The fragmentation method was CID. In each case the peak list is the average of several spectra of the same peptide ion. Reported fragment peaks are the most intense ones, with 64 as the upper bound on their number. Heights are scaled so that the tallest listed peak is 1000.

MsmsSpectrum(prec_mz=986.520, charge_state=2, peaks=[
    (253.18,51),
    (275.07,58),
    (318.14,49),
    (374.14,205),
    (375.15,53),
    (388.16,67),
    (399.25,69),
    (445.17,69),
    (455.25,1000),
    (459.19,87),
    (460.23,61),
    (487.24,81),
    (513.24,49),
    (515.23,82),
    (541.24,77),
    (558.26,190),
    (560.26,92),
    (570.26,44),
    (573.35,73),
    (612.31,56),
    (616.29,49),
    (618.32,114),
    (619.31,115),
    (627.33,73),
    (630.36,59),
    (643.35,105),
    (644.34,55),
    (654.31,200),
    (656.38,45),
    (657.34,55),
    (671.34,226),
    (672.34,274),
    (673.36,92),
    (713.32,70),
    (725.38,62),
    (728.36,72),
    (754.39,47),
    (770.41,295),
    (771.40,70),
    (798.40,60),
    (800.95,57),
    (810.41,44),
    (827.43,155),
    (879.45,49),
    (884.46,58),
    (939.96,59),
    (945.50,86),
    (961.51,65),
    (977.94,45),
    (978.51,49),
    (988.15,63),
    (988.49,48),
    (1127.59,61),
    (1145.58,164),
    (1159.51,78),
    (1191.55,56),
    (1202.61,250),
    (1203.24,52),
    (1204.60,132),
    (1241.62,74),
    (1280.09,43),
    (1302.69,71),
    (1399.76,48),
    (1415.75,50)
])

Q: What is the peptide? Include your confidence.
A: C(+57.02)NVLALVGGGSNVLYPPNK
Certainty: high
Other contenders: none

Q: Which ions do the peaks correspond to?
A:
- y4, 455.25
- b7, 770.41
- y12, 1202.61
- b6, 671.34
- b3, 374.14
- b6-NH3, 654.31
- b5, 558.26
- y11, 1145.58
- b8, 827.43
- y5, 618.32
- a6, 643.35
- b4, 487.24
- b5-NH3, 541.24
- b13, 1241.62
- y11-H2O, 1127.59
- b2, 275.07
- b9, 884.46
- a6 isotope, 644.34
- b8-NH3, 810.41

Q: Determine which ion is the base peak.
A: Ion: y4. m/z: 455.25. Corresponds to the last 4 residues (PPNK), charge 1+.

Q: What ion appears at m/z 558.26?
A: The ion at m/z 558.26 is b5, corresponding to the first 5 residues (CNVLA), charge 1+.